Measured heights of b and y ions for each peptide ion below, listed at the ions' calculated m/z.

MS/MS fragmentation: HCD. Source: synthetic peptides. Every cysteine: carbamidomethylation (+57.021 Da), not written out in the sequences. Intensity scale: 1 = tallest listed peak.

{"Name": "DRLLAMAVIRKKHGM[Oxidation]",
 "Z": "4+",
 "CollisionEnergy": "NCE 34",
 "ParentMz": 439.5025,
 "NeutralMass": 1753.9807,
 "data": [[166.053,0.08,"y1+"],[223.075,0.08,"y2+"],[272.135,0.25,"b2+"],[352.543,0.02,"y9+++"],[360.134,0.16,"y3+"],[385.219,0.61,"b3+"],[396.223,0.03,"y10+++"],[443.258,0.12,"y7++"],[488.229,0.03,"y4+"],[492.792,0.27,"y8++"],[498.303,0.68,"b4+"],[528.311,1.00,"y9++"],[569.341,0.79,"b5+"],[570.340,0.24,"b10++"],[593.831,0.48,"y10++"],[616.324,0.03,"y5+"],[629.350,0.20,"y11++"],[700.381,0.10,"b6+"],[771.418,0.03,"b7+"],[772.425,0.04,"y6+"],[885.509,0.03,"y7+"]]}

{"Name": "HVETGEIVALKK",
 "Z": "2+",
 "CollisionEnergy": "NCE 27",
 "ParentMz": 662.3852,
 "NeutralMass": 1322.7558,
 "data": [[147.113,0.18,"y1+"],[237.135,1.00,"b2+"],[275.208,0.22,"y2+"],[366.177,0.10,"b3+"],[383.690,0.03,"b7++"],[388.292,0.06,"y3+"],[433.224,0.11,"b8++"],[459.329,0.09,"y4+"],[467.225,0.05,"b4+"],[468.743,0.10,"b9++"],[558.397,0.02,"y5+"],[593.856,0.12,"y11++"],[671.481,0.04,"y6+"],[766.373,0.13,"b7+"],[857.545,0.10,"y8+"],[936.479,0.26,"b9+"],[958.593,0.17,"y9+"],[1049.563,0.30,"b10+"],[1087.636,0.94,"y10+"],[1177.658,0.04,"b11+"],[1186.704,0.20,"y11+"]]}

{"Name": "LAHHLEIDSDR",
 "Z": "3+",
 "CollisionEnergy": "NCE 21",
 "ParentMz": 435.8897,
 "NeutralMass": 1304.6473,
 "data": [[175.119,0.27,"y1+"],[185.128,0.22,"b2+"],[303.148,0.15,"y5++"],[351.190,0.59,"b6++"],[377.178,0.18,"y3+"],[407.732,0.16,"b7++"],[424.211,0.12,"y7++"],[459.246,0.13,"b4+"],[465.246,0.23,"b8++"],[492.205,0.46,"y4+"],[492.741,0.24,"y8++"],[561.270,1.00,"y9++"],[596.789,0.78,"y10++"],[605.289,0.38,"y5+"]]}

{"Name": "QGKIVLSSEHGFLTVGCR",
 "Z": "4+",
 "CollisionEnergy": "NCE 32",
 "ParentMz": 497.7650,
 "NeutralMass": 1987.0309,
 "data": [[168.078,0.02,"y2++"],[175.119,0.10,"y1+"],[186.087,0.01,"b2+"],[196.589,0.01,"y3++"],[246.123,0.05,"y4++"],[263.671,0.01,"b5++"],[296.647,0.01,"y5++"],[314.182,0.02,"b3+"],[335.150,0.05,"y2+"],[379.540,0.01,"b11+++"],[392.171,1.00,"y3+"],[427.266,0.06,"b4+"],[491.239,0.55,"y4+"],[523.764,0.13,"y9++"],[526.335,0.06,"b5+"],[540.296,0.03,"b10++"],[568.807,0.13,"b11++"],[588.285,0.02,"y10++"],[592.287,0.35,"y5+"],[620.665,0.01,"y17+++"],[631.801,0.05,"y11++"],[639.419,0.02,"b6+"],[642.341,0.16,"b12++"],[675.317,0.24,"y12++"],[698.883,0.07,"b13++"],[705.371,0.12,"y6+"],[749.407,0.02,"b14++"],[781.393,0.04,"y14++"],[837.935,0.02,"y15++"],[852.440,0.05,"y7+"],[909.461,0.16,"y8+"],[942.525,0.02,"b9+"],[1046.520,0.03,"y9+"]]}

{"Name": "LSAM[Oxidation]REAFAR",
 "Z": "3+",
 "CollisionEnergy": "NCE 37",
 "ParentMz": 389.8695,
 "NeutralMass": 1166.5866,
 "data": [[175.119,1.00,"y1+"],[201.123,0.11,"b2+"],[246.156,0.18,"y2+"],[375.206,0.19,"y6++"],[388.192,0.07,"b7++"],[393.224,0.26,"y3+"],[448.724,0.03,"y7++"],[464.262,0.53,"y4+"],[527.759,0.16,"y9++"],[575.297,0.14,"b5+"],[593.304,0.66,"y5+"]]}

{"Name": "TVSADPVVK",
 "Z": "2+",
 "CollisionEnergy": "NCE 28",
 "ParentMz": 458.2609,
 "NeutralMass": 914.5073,
 "data": [[147.113,0.03,"y1+"],[201.123,0.22,"b2+"],[246.181,0.04,"y2+"],[288.155,0.01,"b3+"],[345.250,0.01,"y3+"],[358.203,0.01,"y7++"],[407.737,0.01,"y8++"],[442.302,0.31,"y4+"],[557.329,0.04,"y5+"],[628.366,0.05,"y6+"],[715.398,1.00,"y7+"],[814.467,0.01,"y8+"]]}

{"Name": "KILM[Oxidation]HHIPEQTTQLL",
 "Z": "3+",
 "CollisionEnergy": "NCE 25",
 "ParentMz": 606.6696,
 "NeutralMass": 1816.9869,
 "data": [[132.102,0.20,"y1+"],[245.186,0.22,"y2+"],[373.245,0.02,"y3+"],[445.257,0.03,"b7++"],[622.334,0.11,"b10++"],[672.858,0.10,"b11++"],[723.382,0.12,"b12++"],[787.411,1.00,"b13++"],[843.953,0.36,"b14++"],[889.508,0.07,"b7+"]]}

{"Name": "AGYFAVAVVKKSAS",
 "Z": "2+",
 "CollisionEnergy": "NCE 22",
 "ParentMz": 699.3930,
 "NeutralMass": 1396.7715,
 "data": [[106.050,0.01,"y1+"],[177.087,0.03,"y2+"],[264.119,0.07,"y3+"],[292.129,0.26,"b3+"],[392.214,0.23,"y4+"],[439.198,0.22,"b4+"],[444.779,0.02,"y9++"],[480.298,0.10,"y10++"],[510.235,0.51,"b5+"],[520.309,0.28,"y5+"],[553.832,0.33,"y11++"],[567.837,0.03,"b11++"],[609.303,0.42,"b6+"],[611.353,0.33,"b12++"],[619.377,0.40,"y6+"],[635.364,0.16,"y12++"],[646.872,1.00,"b13++"],[663.874,0.07,"y13++"],[680.340,0.31,"b7+"],[718.446,0.38,"y7+"],[779.409,0.21,"b8+"],[789.483,0.68,"y8+"],[878.477,0.15,"b9+"],[888.551,0.32,"y9+"],[959.588,0.23,"y10+"],[1006.572,0.03,"b10+"],[1106.657,0.03,"y11+"],[1134.667,0.08,"b11+"]]}

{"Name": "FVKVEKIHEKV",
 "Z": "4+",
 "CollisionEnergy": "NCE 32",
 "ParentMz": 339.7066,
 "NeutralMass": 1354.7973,
 "data": [[118.086,0.25,"y1+"],[246.181,0.72,"y2+"],[256.645,0.15,"y4++"],[313.187,0.16,"y5++"],[370.561,0.23,"y9+++"],[375.224,0.35,"y3+"],[377.235,0.19,"y6++"],[441.756,0.59,"y7++"],[491.290,0.73,"y8++"],[491.298,0.73,"b8++"],[512.283,1.00,"y4+"],[555.338,0.47,"y9++"],[625.367,0.49,"y5+"],[753.462,0.58,"y6+"],[882.504,0.85,"y7+"],[981.573,0.15,"y8+"],[981.588,0.15,"b8+"]]}

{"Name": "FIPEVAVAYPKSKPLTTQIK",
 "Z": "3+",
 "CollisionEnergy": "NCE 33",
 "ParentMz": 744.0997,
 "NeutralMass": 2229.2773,
 "data": [[147.113,0.10,"y1+"],[260.197,0.09,"y2+"],[261.160,0.26,"b2+"],[388.255,0.04,"y3+"],[400.747,0.06,"y7++"],[487.255,0.01,"b4+"],[489.303,0.08,"y4+"],[572.358,0.03,"y10++"],[586.324,0.03,"b5+"],[590.351,0.09,"y5+"],[620.885,0.48,"y11++"],[702.417,0.21,"y12++"],[703.435,0.09,"y6+"],[737.935,0.28,"y13++"],[787.469,0.29,"y14++"],[800.488,0.52,"y7+"],[822.988,0.53,"y15++"],[872.522,0.59,"y16++"],[922.022,0.02,"b17++"],[928.583,0.07,"y8+"],[937.043,0.27,"y17++"],[985.570,0.74,"y18++"],[986.051,1.00,"b18++"],[1015.615,0.13,"y9+"],[1143.710,0.04,"y10+"],[1215.677,0.02,"b11+"],[1240.762,0.44,"y11+"],[1403.826,0.11,"y12+"],[1474.863,0.11,"y13+"],[1573.931,0.02,"y14+"],[1644.968,0.02,"y15+"]]}

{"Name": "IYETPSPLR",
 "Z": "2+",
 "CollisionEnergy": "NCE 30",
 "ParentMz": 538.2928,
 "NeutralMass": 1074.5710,
 "data": [[175.119,0.03,"y1+"],[277.155,0.37,"b2+"],[285.174,0.06,"y5++"],[335.698,0.02,"y6++"],[385.256,0.04,"y3+"],[406.197,0.11,"b3+"],[472.288,0.04,"y4+"],[481.751,0.01,"y8++"],[507.245,0.05,"b4+"],[569.341,0.76,"y5+"],[670.388,0.41,"y6+"],[799.431,1.00,"y7+"],[962.494,0.27,"y8+"]]}

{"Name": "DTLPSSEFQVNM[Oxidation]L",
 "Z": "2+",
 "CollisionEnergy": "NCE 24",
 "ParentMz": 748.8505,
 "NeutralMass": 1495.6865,
 "data": [[132.102,0.16,"y1+"],[217.082,0.31,"b2+"],[279.137,0.45,"y2+"],[330.166,0.22,"b3+"],[393.180,0.81,"y3+"],[427.219,0.06,"b4+"],[492.249,0.27,"y4+"],[620.307,0.27,"y5+"],[767.376,0.21,"y6+"],[877.394,0.10,"b8+"],[1005.452,0.16,"b9+"],[1104.521,0.19,"b10+"],[1167.535,1.00,"y10+"]]}

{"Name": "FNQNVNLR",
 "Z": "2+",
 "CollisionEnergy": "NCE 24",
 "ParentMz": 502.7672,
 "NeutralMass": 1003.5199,
 "data": [[175.119,0.21,"y1+"],[262.119,0.55,"b2+"],[288.203,0.13,"y2+"],[372.212,0.22,"y6++"],[390.177,0.13,"b3+"],[402.246,0.60,"y3+"],[429.233,0.40,"y7++"],[501.314,0.39,"y4+"],[504.220,0.07,"b4+"],[603.289,0.07,"b5+"],[615.357,0.69,"y5+"],[743.416,1.00,"y6+"],[830.416,0.03,"b7+"],[857.459,0.21,"y7+"]]}